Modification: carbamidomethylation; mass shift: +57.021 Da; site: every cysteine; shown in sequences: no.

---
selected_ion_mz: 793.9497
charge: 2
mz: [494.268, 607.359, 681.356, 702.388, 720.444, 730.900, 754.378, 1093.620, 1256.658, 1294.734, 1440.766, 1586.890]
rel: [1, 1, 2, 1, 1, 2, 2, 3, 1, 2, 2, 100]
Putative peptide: GHVSIILLGATGDLAK with a sodium ion in place of a proton (+21.982 Da); the site is not settled
Est. probability: 0.40
Other candidates: none
Observed mass: 1585.885 Da
Annotation:
ion	m/z
b5	494.268
b6	607.359
b7	720.444
y8	754.378
y11	1093.620
b13	1256.658
b15	1440.766
p	1586.890

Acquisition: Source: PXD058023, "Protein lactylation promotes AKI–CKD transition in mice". The sample under study is from Mus musculus. Conditions of this sample: material: kidney. The protease here was trypsin. The mass spectrometer was timsTOF Pro. Multiply charged fragments may be listed at their singly charged m/z, since the data were charge-deconvoluted.